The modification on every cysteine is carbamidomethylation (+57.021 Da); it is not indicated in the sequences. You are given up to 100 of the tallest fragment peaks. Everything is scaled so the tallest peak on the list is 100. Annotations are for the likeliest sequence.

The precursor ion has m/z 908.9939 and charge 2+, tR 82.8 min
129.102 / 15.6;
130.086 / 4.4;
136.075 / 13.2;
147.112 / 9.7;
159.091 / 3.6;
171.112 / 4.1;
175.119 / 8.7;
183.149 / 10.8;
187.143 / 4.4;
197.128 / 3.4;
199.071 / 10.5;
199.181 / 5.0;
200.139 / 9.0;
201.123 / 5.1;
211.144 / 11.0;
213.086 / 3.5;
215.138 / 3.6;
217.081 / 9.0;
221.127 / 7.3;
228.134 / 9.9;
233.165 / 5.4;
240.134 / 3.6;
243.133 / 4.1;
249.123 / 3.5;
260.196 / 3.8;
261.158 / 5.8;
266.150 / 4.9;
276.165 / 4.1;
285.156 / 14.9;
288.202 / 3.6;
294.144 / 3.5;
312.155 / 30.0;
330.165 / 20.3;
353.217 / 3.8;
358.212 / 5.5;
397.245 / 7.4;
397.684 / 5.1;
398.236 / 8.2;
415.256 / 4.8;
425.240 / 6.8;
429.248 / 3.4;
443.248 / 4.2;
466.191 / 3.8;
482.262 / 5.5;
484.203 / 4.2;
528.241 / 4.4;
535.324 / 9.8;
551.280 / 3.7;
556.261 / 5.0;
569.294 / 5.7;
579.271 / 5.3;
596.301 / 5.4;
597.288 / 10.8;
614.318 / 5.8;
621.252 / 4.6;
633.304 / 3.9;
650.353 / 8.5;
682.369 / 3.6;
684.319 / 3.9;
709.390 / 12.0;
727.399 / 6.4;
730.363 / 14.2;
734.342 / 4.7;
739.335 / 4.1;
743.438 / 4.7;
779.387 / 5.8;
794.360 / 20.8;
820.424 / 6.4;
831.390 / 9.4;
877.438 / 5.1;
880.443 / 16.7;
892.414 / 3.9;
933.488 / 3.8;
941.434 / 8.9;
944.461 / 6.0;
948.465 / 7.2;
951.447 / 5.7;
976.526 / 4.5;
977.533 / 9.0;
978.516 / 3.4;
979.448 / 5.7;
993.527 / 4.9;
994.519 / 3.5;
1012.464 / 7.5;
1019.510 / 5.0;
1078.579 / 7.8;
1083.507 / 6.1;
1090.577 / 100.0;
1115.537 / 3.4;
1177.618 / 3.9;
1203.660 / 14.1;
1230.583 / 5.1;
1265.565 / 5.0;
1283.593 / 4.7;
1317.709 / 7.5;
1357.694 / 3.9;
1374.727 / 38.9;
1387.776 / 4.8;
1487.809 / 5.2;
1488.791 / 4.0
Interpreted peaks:
| m/z | ion |
|---|---|
| 147.112 | y(1) +K |
| 260.196 | y(2) +I |
| 535.324 | y(4) +QF |
| 650.353 | y(5) +D |
| 779.387 | y(6) +E |
| 880.443 | y(7) +T |
| 993.527 | y(8) +I |
| 1090.577 | y(9) +P |
| 1203.660 | y(10) +L |
| 1317.709 | y(11) +N |
| 1374.727 | y(12) +G |
| 1487.809 | y(13) +I |
| 217.081 | b(2) +ES |
| 330.165 | b(3) +L |
| 443.248 | b(4) +I |
| 614.318 | b(6) +GN |
| 727.399 | b(7) +L |
| 129.102 | y(1)-H2O |
| 130.086 | y(1)-NH3 |
| 1357.694 | y(12)-NH3 |
| 199.071 | b(2)-H2O |
| 312.155 | b(3)-H2O |
| 425.240 | b(4)-H2O |
| 482.262 | b(5)-H2O |
| 596.301 | b(6)-H2O |
| 597.288 | b(6)-NH3 |
| 709.390 | b(7)-H2O |
| 415.256 | a(4) |
| 171.112 | internal-IG |
| 183.149 | internal-LP-CO |
| 187.143 | internal-IT-CO |
| 197.128 | internal-IT-H2O |
| 200.139 | internal-NL-CO |
| 201.123 | internal-SL |
| 211.144 | internal-LP |
| 215.138 | internal-IT |
| 228.134 | internal-NL |
| 233.165 | internal-FI-CO |
| 261.158 | internal-FI |
| 285.156 | internal-IGN |
| 398.236 | internal-LIGN |
| 556.261 | internal-PITED |
| 684.319 | internal-PITEDQ |
Sequence: ESLIGNLPITEDQFIK - probable
Monoisotopic mass: 1815.9618 Da; Mass error: +6.3 ppm; Share of listed intensity explained: 60%; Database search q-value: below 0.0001; Taxon: Nasonia vitripennis; Stretches of unproven order: E1-S2, Q13-F14

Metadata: The sample under study is from Nasonia vitripennis. Proteins were proteolysed with trypsin. Mass spectrometer used: Q Exactive HF.